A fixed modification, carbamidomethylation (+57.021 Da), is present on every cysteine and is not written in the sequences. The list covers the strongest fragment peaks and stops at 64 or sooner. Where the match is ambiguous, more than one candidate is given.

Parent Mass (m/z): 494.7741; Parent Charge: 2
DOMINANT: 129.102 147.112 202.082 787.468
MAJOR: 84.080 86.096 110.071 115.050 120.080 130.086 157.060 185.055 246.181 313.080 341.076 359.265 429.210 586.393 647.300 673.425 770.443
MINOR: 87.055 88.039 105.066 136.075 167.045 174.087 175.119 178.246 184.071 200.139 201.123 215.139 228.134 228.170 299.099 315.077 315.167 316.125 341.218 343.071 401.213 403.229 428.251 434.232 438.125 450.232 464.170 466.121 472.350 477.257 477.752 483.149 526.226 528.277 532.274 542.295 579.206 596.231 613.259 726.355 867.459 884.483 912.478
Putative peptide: SNNSNILVK, probability 50% or SNNSNIIVK, probability 50%
Measured neutral mass: 987.534 Da
Annotated peaks (best match): y1 (147.112); y2 (246.181); y3 (359.265); y4 (472.350); y5 (586.393); y6 (673.425); y7 (787.468); b2 (202.082); b3 (316.125); y1-H2O (129.102); y1-NH3 (130.086); y2-H2O (228.170); y7-NH3 (770.443); y8-NH3 (884.483); b2-H2O (184.071); b2-NH3 (185.055); b3-NH3 (299.099); b6-NH3 (613.259); a2 (174.087); int NI-CO (200.139); int NI (228.134); int SNI (315.167); int NIL (341.218); int SNIL (428.251); int NSNI (429.210); imm K-NH3 (84.080); imm L/I (86.096); imm N (87.055)

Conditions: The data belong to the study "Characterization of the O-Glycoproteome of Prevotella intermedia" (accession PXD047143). Organism: Prevotella intermedia ATCC 25611 = DSM 20706. Sample conditions: strain: ATCC 25611. Digestion was done with trypsin. Source instrument: Orbitrap Fusion Lumos.